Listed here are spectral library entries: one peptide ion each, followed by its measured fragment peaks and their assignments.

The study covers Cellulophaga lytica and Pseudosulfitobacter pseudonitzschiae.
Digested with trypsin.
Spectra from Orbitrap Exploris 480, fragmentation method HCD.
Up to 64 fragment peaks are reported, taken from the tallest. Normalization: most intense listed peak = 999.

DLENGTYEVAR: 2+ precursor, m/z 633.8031
101.052 24
102.055 71 E immonium
129.102 165
130.086 28
136.076 63 Y immonium
147.113 33
175.119 86 y1+
183.113 37
201.123 999 a2+
209.093 32
226.083 45 int. EN-H2O
226.118 79
228.134 27
229.118 373 b2+
243.134 21 int. LE
244.094 32 int. EN
244.129 75
244.165 23
246.156 106 y2+
325.187 40
339.130 25
340.149 23 b3-H2O+
343.197 89
345.225 106 y3+
358.161 80 b3+
366.140 21
367.125 23
384.150 27
390.166 22
407.227 21
423.261 32
446.220 22 y8-H2O++
456.273 24
474.268 178 y4+
493.225 21
501.736 22
502.235 30
522.326 26
529.214 27
616.294 21
624.318 23
624.836 23
637.331 344 y5+
705.318 26
724.385 29
738.380 150 y6+
777.387 41 y7-H2O+
795.399 468 y7+
811.421 132
820.348 38
874.406 28
891.432 40 y8-H2O+
892.420 129 y8-NH3+
909.443 689 y8+
924.505 207
967.417 26
1003.466 52
1020.476 110 y9-H2O+
1021.461 221
1023.571 135
1038.483 424 y9+
1049.450 44
1161.547 23
1162.531 58
Chance of being right: 99%

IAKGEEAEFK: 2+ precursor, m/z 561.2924
110.071 318
120.081 91 F immonium
129.091 45
129.102 692 y1-H2O+
130.086 95 y1-NH3+
147.113 210 y1+
157.133 159 a2+
173.129 421
185.129 106 b2+
186.123 91
200.140 136
201.122 49
204.134 388
260.194 48
294.180 216 y2+
317.219 241
320.173 114
338.183 170
346.158 61
354.138 74
388.707 49
402.700 83
425.212 43
430.299 61
451.745 150
460.752 999
461.747 81
467.220 63
469.234 585 y8++
491.193 69
494.254 71 y4+
504.753 411 y9++
517.289 49
530.322 74
534.279 45
551.799 66
552.306 112
554.252 60
567.357 55
580.305 52
604.277 84
623.296 47 y5+
663.329 112
691.318 253
696.394 69
699.355 59 b7+
717.367 94
750.374 94
752.335 53 y6+
783.438 416
787.352 43
791.408 64
804.402 172
805.388 82
809.369 669 y7+
828.402 63 b8+
845.460 52
902.470 55
917.477 104
920.494 295
937.463 323 y8+
974.501 55
1008.500 178 y9+
1009.484 58
Chance of being right: 90%

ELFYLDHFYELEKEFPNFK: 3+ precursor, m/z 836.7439
102.055 133 a1+
117.102 286
120.081 706 F immonium
129.102 394 y1-H2O+
130.086 110 y1-NH3+
136.076 347 Y immonium
147.113 210 y1+
197.129 159
211.108 246
215.139 999 a2+
228.134 792
243.134 556 b2+
260.198 99
283.143 161
294.182 149 y2+
329.183 215
359.172 113 int. FPN
390.204 197 b3+
412.221 135
505.277 518 y4+
517.334 153
604.368 323
652.345 243 y5+
676.310 125
707.345 152
717.454 312
756.368 275
778.467 177
781.389 233 b6+
818.990 113
819.505 103
828.000 248
830.539 259
831.081 354
831.405 259
864.428 185 b13++
864.927 355 b13++ iso1
885.487 159
909.482 249 y7+
921.944 170 y14++
922.439 409
943.621 201
944.625 382
978.484 160 y15++
978.982 430
1038.520 153 y8+
1060.034 179
1060.517 627
1061.481 119
1072.663 291
1073.665 544
1099.561 137
1133.567 139
1134.050 685
1151.608 113 y9+
1186.743 206
1242.778 170
1243.773 537
1343.829 109
1344.821 464
1358.604 105
1443.731 109 y11+
1444.853 201
1445.867 985
Chance of being right: 99%

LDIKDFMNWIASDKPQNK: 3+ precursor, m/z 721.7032
104.053 40 M immonium
129.102 303 y1-H2O+
130.065 158
147.113 41 y1+
159.092 719 W immonium
201.124 64 a2+
213.088 42
226.119 56 int. PQ
229.118 124 b2+
242.186 37 int. IK
244.130 40 y2-NH3+
261.156 74 y2+
272.175 33
273.135 29
408.715 56 y7++
444.232 126 y8++
469.239 64 y4-NH3+
486.268 453 y4+
489.245 55 b8++
500.773 63 y9++
559.770 32
560.272 37
568.283 89
572.323 30
573.770 45 b9-NH3++
582.279 85 b9++
585.322 59 b5+
607.968 29 y15+++
608.307 45 y15+++ iso1
614.365 166 y5+
616.315 30
619.262 31
636.279 30
645.659 88
716.017 55
729.391 82 y6+
732.387 55 b6+
749.366 44
763.388 33
790.384 33
799.404 45 y7-NH3+
816.423 314 y7+
822.367 47
847.403 122 y14++
863.436 84 b7+
864.414 58
869.447 80 y8-H2O+
870.440 112 y8-NH3+
887.459 999 y8+
902.941 31 y15-NH3++
905.997 44
911.456 104 y15++
935.443 68
946.424 33
959.470 32 b8-H2O+
960.444 76 b8-NH3+
964.435 35
967.974 32
968.486 48
977.475 391 b8+
1000.545 207 y9+
1146.540 81 b9-NH3+
1163.557 211 b9+
1186.608 32
Chance of being right: 99%

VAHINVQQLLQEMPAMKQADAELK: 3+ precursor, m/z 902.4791
101.071 113 Q immonium
110.071 211 H immonium
129.102 162 y1-H2O+
136.076 83
147.113 170 y1+
235.144 77
242.151 84 int. QL
244.093 86
251.150 76 int. HI
258.108 142 int. QE
260.197 225 y2+
301.115 214
308.172 638 b3+
393.262 80 a4+
414.199 96
421.257 215 b4+
445.746 228 b8++
460.276 172 y4+
502.290 229 b9++
524.292 134
535.300 134 b5+
558.831 162 b10++
566.835 143
580.833 195
601.316 449 y11++
622.862 93 b11++
630.370 110
634.369 214 b6+
646.339 79 y6+
649.358 83
666.837 158 y12++
687.385 522 b12++
751.909 226
762.426 173 b7+
771.912 159
774.398 138 y7+
780.422 817
822.970 122
836.965 147
845.781 360 y22+++
869.460 74
890.485 310 b8+
896.805 122 precursor-NH3+++
933.538 92
942.435 126
972.491 82 y17++
1003.571 361 b9+
1033.528 94 y9+
1036.536 133 y18++
1047.571 78
1055.522 108
1086.072 78 y19++
1104.569 72 y10+
1116.655 265 b10+
1143.091 346 y20++
1160.662 147
1199.633 192 y21++
1201.627 999 y11+
1259.723 418
1332.666 177 y12+
1373.763 205 b12+
1461.714 117 y13+
1462.699 83
1504.797 130 b13+
Chance of being right: 99%